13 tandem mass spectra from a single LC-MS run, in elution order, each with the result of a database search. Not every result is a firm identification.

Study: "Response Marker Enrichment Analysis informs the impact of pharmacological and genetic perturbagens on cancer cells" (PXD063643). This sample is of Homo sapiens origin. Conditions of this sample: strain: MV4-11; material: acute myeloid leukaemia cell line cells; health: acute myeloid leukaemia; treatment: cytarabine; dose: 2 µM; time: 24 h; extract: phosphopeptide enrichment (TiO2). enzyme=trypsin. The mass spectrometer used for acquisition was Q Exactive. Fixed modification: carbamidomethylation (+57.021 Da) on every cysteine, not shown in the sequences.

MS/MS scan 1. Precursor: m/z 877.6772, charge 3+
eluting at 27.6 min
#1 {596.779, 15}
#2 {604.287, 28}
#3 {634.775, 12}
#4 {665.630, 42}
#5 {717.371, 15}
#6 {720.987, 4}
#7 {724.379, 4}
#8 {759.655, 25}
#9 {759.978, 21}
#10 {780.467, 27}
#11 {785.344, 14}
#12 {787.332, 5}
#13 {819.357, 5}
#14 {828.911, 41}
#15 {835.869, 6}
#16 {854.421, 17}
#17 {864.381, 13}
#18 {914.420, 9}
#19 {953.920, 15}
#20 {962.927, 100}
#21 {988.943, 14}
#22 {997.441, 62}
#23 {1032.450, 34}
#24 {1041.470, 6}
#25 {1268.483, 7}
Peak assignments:
mz,ion
604.287,y5
717.371,y6
854.421,y7
596.779,y11(2+)
914.420,y18(2+)
962.927,y19(2+)
953.920,y19-H2O(2+)
997.441,y20-H3PO4(2+)
Call: SST(+79.97)PSS(+79.97)PTGTSSSDSGGHHIGWGER [30%]; else SS(+79.97)TPSS(+79.97)PTGTSSSDSGGHHIGWGER [15%]; else S(+79.97)STPSS(+79.97)PTGTSSSDSGGHHIGWGER [15%]; else SSTPS(+79.97)S(+79.97)PTGTSSSDSGGHHIGWGER [10%]
The doubt is over which residue is modified.

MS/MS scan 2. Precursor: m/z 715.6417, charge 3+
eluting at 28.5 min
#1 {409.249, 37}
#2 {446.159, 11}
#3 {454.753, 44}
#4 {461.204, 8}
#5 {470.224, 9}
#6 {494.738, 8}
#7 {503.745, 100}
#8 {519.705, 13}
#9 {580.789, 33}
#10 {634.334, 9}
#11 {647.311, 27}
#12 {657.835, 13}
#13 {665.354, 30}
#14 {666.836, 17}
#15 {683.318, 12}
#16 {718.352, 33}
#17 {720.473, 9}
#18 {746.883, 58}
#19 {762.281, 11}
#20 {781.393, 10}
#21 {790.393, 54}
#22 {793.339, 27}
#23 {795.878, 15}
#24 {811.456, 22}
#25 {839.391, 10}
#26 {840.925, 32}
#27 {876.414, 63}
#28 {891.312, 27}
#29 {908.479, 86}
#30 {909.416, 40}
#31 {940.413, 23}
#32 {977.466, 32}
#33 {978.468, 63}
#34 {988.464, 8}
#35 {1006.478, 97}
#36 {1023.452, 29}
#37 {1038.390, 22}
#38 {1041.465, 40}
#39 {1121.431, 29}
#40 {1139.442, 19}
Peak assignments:
mz,ion
909.416,y7
1006.478,y8
503.745,y8(2+)
762.281,b6
891.312,b7
446.159,b7(2+)
1038.390,b8
519.705,b8(2+)
1139.442,b9
811.456,y7-H3PO4
988.464,y8-H2O
454.753,y8-H3PO4(2+)
494.738,y8-H2O(2+)
683.318,y11-H2O(2+)
793.339,b7-H3PO4
940.413,b8-H3PO4
1041.465,b9-H3PO4
1121.431,b9-H2O
Call: KHS(+79.97)EEAEFTPPLKCS(+79.97)PK [90%]
Chemical formula: C87H139N23O34P2S
Theoretical neutral mass: 2143.9051 Da
Error: -0.8 ppm
From protein: DNA-directed RNA polymerase I subunit RPA43 (POLR1F, Q3B726)
Protein's organism: Homo sapiens

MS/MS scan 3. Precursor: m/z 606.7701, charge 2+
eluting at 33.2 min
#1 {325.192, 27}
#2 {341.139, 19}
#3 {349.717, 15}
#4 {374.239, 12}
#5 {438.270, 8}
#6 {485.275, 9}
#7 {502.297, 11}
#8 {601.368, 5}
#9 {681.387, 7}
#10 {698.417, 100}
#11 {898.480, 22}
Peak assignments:
mz,ion
374.239,y3
502.297,y4
601.368,y5
698.417,y6
349.717,y6(2+)
485.275,y4-NH3
681.387,y6-NH3
898.480,y8-H3PO4
438.270,internal-PVQL
Call: SES(+79.97)MPVQLNK [85%]; else S(+79.97)ESMPVQLNK [10%]
The doubt is over which residue is modified.
Chemical formula: C47H82N13O20PS
Theoretical neutral mass: 1211.5257 Da
Error: -0.1 ppm
From protein: TBC1 domain family member 5 (TBC1D5, Q92609)
Protein's organism: Homo sapiens

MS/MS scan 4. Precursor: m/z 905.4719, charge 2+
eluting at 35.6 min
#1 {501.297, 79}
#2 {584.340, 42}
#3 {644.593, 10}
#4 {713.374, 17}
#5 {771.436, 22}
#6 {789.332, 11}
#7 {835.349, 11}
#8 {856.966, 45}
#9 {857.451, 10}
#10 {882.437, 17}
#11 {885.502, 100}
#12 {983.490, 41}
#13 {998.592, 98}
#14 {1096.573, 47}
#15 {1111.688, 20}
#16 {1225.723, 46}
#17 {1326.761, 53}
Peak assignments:
mz,ion
501.297,y4
882.437,y7
983.490,y8
1096.573,y9
584.340,y5-H3PO4
885.502,y8-H3PO4
998.592,y9-H3PO4
1111.688,y10-H3PO4
1225.723,y11-H3PO4
1326.761,y12-H3PO4
771.436,y14-H3PO4(2+)
Call: GISQTNLITTVT(+79.97)PEKK [98%]
Chemical formula: C75H133N20O29P
Theoretical neutral mass: 1808.9285 Da
Error: +0.4 ppm
From protein: Band 4.1-like protein 3 (EPB41L3, Q9Y2J2)
Protein's organism: Homo sapiens

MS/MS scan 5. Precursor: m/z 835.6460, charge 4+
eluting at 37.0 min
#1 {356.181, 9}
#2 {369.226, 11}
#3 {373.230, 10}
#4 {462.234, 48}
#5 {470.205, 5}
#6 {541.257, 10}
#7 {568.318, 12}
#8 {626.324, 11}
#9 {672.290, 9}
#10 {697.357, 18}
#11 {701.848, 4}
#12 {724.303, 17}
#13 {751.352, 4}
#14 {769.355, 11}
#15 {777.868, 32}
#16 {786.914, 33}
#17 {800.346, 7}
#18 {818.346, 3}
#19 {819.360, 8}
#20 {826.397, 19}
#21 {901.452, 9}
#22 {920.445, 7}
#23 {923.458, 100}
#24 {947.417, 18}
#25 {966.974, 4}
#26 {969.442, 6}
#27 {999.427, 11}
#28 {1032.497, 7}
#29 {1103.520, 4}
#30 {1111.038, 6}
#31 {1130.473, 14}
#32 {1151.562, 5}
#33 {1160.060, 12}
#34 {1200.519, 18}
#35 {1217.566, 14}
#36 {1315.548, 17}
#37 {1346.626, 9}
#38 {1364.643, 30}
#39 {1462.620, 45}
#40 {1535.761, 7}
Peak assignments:
mz,ion
369.226,y3
568.318,y5
697.357,y6
826.397,y7
923.458,y8
462.234,y8(2+)
701.848,y13(2+)
969.442,b20(2+)
920.445,b20-H3PO4(2+)
1160.060,b25-H3PO4(2+)
Call: GTEPS(+79.97)PGGTPQPSRPVSPAGPPEGVPEEAQPPR [20%]; else GTEPSPGGTPQPSRPVS(+79.97)PAGPPEGVPEEAQPPR [20%]; else GTEPSPGGT(+79.97)PQPSRPVSPAGPPEGVPEEAQPPR [10%]
The doubt is over which residue is modified.

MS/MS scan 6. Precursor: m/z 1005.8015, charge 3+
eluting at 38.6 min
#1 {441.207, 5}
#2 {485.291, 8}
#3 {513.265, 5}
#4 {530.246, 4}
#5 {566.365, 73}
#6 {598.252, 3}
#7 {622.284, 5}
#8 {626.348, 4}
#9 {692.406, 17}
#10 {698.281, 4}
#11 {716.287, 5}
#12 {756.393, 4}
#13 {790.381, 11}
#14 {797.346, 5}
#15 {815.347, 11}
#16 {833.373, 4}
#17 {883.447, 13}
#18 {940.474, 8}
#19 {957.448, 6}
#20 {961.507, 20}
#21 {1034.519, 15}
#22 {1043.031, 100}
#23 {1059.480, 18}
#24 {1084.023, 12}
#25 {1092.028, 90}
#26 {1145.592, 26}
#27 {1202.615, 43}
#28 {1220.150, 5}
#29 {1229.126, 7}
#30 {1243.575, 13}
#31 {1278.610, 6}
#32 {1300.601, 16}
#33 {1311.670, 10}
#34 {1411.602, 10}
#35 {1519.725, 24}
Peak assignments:
mz,ion
566.365,y5
790.381,y7
1059.480,y10
530.246,y10(2+)
1243.575,y12
622.284,y12(2+)
1300.601,y13
1092.028,y22(2+)
833.373,b10
692.406,y7-H3PO4
961.507,y10-H3PO4
1145.592,y12-H3PO4
1202.615,y13-H3PO4
1411.602,y14-NH3
883.447,y17-H2O(2+)
1043.031,y22-H3PO4(2+)
716.287,b9-H2O
815.347,b10-H2O
513.265,internal-PSSAGI
Call: AESSSGGGTVPSSAGILEQGPSPGDGS(+79.97)PPKPK [60%]

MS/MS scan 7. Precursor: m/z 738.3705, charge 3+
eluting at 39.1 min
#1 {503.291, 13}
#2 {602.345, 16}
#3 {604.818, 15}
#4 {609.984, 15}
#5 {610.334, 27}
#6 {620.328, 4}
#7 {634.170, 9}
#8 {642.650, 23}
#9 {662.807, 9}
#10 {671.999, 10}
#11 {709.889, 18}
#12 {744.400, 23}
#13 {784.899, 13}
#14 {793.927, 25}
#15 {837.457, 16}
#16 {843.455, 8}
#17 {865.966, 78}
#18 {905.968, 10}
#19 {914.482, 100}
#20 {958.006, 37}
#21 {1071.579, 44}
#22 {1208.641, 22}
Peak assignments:
mz,ion
503.291,y4
602.345,y5
1071.579,y10
1208.641,y11
604.818,y11(2+)
709.889,y13(2+)
642.650,y18(3+)
744.400,y14-H3PO4(2+)
793.927,y15-H3PO4(2+)
837.457,y16-H3PO4(2+)
865.966,y17-H3PO4(2+)
914.482,y18-H3PO4(2+)
958.006,y19-H3PO4(2+)
Call: TVSPGSVS(+79.97)PIHGQGQVVENLK [98%]
Chemical formula: C92H154N27O34P
Theoretical neutral mass: 2212.0889 Da
Error: +0.3 ppm
From protein: Intersectin-2 (ITSN2, Q9NZM3)
Protein's organism: Homo sapiens

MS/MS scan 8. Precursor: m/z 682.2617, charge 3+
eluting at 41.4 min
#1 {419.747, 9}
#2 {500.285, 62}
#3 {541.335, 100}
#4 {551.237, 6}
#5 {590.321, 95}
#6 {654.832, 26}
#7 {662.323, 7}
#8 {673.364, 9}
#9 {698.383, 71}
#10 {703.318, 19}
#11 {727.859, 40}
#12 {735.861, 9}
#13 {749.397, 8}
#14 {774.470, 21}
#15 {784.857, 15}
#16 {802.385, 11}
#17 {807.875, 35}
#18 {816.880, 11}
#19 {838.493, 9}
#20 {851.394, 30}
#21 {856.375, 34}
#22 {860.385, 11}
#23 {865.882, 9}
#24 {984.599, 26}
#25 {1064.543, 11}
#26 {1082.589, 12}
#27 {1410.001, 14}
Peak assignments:
mz,ion
500.285,y4
698.383,y6
703.318,y12-H3PO4(2+)
Call: M(+15.99)SCFS(+79.97)RPSMS(+79.97)PTPLDR [25%]; else M(+15.99)SCFSRPS(+79.97)MS(+79.97)PTPLDR [20%]; else M(+15.99)S(+79.97)CFSRPSMS(+79.97)PTPLDR [5%]
The doubt is over which residue is modified.

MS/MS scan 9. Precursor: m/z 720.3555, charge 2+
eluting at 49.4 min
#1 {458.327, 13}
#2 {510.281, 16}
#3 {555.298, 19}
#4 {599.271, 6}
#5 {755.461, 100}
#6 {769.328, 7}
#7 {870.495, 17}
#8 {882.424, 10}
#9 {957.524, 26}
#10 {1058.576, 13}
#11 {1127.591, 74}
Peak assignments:
mz,ion
458.327,y4
755.461,y7
870.495,y8
957.524,y9
1058.576,y10
1127.591,y11-H3PO4
Call: TIS(+79.97)TSDPAEVLVK [85%]; else T(+79.97)ISTSDPAEVLVK [10%]
The doubt is over which residue is modified.
Chemical formula: C59H103N14O25P
Theoretical neutral mass: 1438.6956 Da
Error: +0.6 ppm
From protein: Protein LYRIC (MTDH, Q86UE4)
Protein's organism: Homo sapiens

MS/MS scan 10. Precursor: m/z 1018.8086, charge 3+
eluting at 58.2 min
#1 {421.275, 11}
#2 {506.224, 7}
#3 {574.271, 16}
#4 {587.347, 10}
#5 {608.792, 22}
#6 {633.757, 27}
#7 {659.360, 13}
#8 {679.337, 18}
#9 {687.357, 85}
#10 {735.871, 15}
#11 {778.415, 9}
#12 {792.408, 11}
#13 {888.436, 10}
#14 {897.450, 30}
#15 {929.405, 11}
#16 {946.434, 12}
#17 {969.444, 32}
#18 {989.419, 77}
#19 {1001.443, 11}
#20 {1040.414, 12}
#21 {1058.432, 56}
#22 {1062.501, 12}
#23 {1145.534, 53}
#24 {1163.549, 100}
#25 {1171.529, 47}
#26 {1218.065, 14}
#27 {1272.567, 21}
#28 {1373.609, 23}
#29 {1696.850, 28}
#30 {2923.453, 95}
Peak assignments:
mz,ion
506.224,y4
989.419,y8
946.434,y16(2+)
574.271,b5
687.357,b6
1062.501,b9
1163.549,b10
679.337,b12(2+)
735.871,b13(2+)
792.408,b14(2+)
1058.432,y9-H3PO4
1171.529,y10-H3PO4
1272.567,y11-H3PO4
1373.609,y12-H3PO4
1696.850,y15-H3PO4
897.450,y16-H3PO4(2+)
1145.534,b10-H2O
659.360,a6
Call: AHLDHIPDYTPPLLTTIS(+79.97)PEQESDER [99%]
Chemical formula: C130H201N34O49P
Theoretical neutral mass: 3053.4019 Da
Error: +0.7 ppm
From protein: CLK4-associating serine/arginine rich protein (CLASRP, Q8N2M8)
Protein's organism: Homo sapiens

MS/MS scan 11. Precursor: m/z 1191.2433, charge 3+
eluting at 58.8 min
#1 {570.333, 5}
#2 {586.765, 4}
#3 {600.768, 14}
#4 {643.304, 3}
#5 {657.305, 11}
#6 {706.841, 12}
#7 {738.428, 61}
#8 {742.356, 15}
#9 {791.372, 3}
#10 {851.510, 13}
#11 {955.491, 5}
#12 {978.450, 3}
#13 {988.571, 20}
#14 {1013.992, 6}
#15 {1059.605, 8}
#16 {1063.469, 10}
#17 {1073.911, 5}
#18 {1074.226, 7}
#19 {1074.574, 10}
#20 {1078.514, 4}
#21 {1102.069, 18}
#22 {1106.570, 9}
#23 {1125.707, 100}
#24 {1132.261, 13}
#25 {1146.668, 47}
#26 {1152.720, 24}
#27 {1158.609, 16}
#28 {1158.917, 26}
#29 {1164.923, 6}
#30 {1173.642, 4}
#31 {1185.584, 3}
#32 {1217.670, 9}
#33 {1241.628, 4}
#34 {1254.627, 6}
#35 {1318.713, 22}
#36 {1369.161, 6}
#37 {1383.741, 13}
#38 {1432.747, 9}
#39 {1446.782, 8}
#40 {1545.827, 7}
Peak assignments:
mz,ion
570.333,y6
738.428,y8
851.510,y9
988.571,y10
1059.605,y11
1217.670,y13
1318.713,y14
1446.782,y15
1545.827,y16
1102.069,y22(2+)
1185.584,y23(2+)
1432.747,y27(2+)
1106.570,y31(3+)
1063.469,b18(2+)
1383.741,y27-H3PO4(2+)
1078.514,b19-H3PO4(2+)
Call: SS(+79.97)PQLDPLRKS(+79.97)PTMEQAVQTASAHLPAPAAVGR [55%]; else S(+79.97)SPQLDPLRKS(+79.97)PTMEQAVQTASAHLPAPAAVGR [30%]
The doubt is over which residue is modified.
From protein: Protein LSM14 homolog A (LSM14A, Q8ND56)
Protein's organism: Homo sapiens

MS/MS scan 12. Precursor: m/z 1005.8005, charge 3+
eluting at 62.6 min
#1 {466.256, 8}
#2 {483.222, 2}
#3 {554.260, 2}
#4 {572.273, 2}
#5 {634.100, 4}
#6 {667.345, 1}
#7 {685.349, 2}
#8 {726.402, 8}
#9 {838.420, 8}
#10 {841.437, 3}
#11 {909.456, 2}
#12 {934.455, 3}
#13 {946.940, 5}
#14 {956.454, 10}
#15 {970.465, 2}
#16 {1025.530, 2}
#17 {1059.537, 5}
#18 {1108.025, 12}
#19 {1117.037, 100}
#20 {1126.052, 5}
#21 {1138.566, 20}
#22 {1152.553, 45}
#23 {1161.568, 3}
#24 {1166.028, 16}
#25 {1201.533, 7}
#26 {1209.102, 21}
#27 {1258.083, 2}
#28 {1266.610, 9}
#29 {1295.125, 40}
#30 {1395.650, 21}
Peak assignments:
mz,ion
466.256,y4
726.402,y6
841.437,y7
970.465,y8
1138.566,y10
1395.650,y12
1166.028,y20(2+)
1201.533,y21(2+)
1258.083,y22(2+)
685.349,b8
1025.530,b11
946.940,y17-H3PO4(2+)
1117.037,y20-H3PO4(2+)
1152.553,y21-H3PO4(2+)
1209.102,y22-H3PO4(2+)
1266.610,y23-H3PO4(2+)
1295.125,y24-H3PO4(2+)
483.222,b6-H2O
667.345,b8-H2O
Call: GSALGDLAPSRPPSFS(+79.97)PCPAEDLFPGHR [75%]; else GSALGDLAPSRPPS(+79.97)FSPCPAEDLFPGHR [15%]
The doubt is over which residue is modified.
From protein: Leucine-rich repeat and calponin homology domain-containing protein 4 (LRCH4, O75427)
Protein's organism: Homo sapiens

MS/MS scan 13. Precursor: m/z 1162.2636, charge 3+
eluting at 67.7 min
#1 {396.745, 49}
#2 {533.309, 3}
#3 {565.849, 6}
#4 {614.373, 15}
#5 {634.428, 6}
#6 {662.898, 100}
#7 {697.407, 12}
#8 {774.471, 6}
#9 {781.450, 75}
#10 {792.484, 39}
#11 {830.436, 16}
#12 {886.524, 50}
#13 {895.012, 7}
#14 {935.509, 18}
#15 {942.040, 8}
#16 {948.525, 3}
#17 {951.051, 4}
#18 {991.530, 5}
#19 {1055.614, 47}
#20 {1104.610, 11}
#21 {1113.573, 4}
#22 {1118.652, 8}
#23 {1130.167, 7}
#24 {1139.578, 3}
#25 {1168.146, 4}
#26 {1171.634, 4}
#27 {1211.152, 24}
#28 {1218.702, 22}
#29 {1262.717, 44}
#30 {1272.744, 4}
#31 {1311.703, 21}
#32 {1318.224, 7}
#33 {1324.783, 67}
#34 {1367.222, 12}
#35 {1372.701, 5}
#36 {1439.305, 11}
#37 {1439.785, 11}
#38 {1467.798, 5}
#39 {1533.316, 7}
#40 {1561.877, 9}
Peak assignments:
mz,ion
792.484,y7
396.745,y7(2+)
565.849,y10(2+)
614.373,y11(2+)
1324.783,y12
662.898,y12(2+)
830.436,y15(2+)
935.509,y17(2+)
1104.610,y20(2+)
697.407,y13-H3PO4(2+)
1561.877,y15-H3PO4
781.450,y15-H3PO4(2+)
886.524,y17-H3PO4(2+)
1055.614,y20-H3PO4(2+)
1211.152,y23-H3PO4(2+)
948.525,b9-H2O
533.309,internal-PPPQI
Call: ILEGPQQSLSGS(+79.97)PLQPIPAS(+79.97)PPPQIPPGLRPR [60%]; else ILEGPQQSLS(+79.97)GSPLQPIPAS(+79.97)PPPQIPPGLRPR [25%]; else ILEGPQQS(+79.97)LSGSPLQPIPAS(+79.97)PPPQIPPGLRPR [5%]
The doubt is over which residue is modified.
From protein: DNA-directed RNA polymerase I subunit RPA34 (POLR1G, O15446)
Protein's organism: Homo sapiens